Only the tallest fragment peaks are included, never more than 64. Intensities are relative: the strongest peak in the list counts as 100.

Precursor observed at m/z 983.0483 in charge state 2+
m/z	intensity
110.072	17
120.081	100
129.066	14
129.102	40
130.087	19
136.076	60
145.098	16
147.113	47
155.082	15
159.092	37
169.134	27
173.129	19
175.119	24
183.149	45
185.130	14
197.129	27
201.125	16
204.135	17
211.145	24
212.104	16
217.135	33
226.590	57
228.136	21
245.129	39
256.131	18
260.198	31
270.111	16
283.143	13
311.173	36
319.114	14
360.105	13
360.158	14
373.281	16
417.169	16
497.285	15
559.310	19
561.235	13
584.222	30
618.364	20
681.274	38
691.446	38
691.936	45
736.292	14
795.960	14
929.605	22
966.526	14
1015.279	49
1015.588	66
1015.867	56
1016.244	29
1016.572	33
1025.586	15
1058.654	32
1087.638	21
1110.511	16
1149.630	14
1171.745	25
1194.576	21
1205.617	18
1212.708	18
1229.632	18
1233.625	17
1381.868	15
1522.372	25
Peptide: (pyro)-QLEDDPLLETLDKVILK, 0.99
Modifications: cyclisation to pyroglutamate on the N-terminus
Elemental formula: C89H149N19O30
Calculated mass: 1964.0718 Da
Precursor mass error: +5.2 ppm
Intensity explained: 23%
Bonds covered: 8 of 16
Precursor neutral mass: 1964.082 Da
Peak labels: 147.113: y1 | 260.198: y2 | 373.281: y3 | 929.605: y8 | 1058.654: y9 | 1171.745: y10 | 1381.868: y12 | 691.446: y12 2+ | 584.222: b5 | 681.274: b6 | 129.102: y1-H2O | 130.087: y1-NH3 | 197.129: a2 | 360.105: int. EDD

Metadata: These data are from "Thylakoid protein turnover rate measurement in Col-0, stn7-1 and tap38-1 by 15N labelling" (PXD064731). The sample was taken from Arabidopsis thaliana. Recorded for this sample: strain: Col-0; genotype: wild type; treatment: 15N metabolic labelling. Proteins were subjected to digestion with trypsin. Which instrument and fragmentation? Orbitrap Exploris 240 and HCD.